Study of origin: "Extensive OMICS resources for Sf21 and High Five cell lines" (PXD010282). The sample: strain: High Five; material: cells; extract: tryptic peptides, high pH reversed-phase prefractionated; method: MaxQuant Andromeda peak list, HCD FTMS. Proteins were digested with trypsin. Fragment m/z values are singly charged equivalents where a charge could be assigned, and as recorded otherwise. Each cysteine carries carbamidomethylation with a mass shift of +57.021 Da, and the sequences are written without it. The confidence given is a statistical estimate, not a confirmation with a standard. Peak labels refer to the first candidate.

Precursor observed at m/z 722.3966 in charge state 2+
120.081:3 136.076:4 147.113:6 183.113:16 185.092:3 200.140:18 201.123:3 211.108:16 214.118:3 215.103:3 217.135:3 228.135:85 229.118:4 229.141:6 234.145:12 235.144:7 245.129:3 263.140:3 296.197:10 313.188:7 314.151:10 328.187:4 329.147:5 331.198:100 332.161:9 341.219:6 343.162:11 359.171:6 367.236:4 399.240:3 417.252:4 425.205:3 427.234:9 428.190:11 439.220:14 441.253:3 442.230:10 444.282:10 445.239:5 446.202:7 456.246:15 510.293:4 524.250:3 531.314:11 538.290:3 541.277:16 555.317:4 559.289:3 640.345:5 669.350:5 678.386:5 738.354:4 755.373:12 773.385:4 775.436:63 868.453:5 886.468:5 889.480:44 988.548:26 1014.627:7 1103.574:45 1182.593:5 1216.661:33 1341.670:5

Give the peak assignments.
{"imm. F": 120.081, "y1": 147.113, "internal-SI-H2O": 183.113, "internal-PS": 185.092, "a2": 200.140, "internal-SI": 201.123, "b2-NH3": 211.108, "internal-VN": 214.118, "internal-DV": 215.103, "internal-PF-CO": 217.135, "b2": 228.135, "internal-LD": 229.118, "y2": 234.145, "internal-PF": 245.129, "y3-H2O": 313.188, "internal-PFS-H2O": 314.151, "internal-LDV": 328.187, "internal-DVN": 329.147, "y3": 331.198, "internal-PFS": 332.161, "b3": 341.219, "internal-NLD": 343.162, "internal-NPF": 359.171, "b4-NH3": 439.220, "internal-NLDV": 442.230, "y4": 444.282, "y8++": 445.239, "internal-NPFS": 446.202, "b4": 456.246, "y5": 531.314, "b5-NH3": 538.290, "b5": 555.317, "y6": 678.386, "y7": 775.436, "y8": 889.480, "y9": 988.548, "y10": 1103.574, "y11": 1216.661}

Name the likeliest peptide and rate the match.
1. LNLDVNPFSIPSK (99%)

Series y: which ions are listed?
y1, y2, y3, y4, y5, y6, y7, y8, y9, y10 and y11.

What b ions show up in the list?
b2, b3, b4 and b5.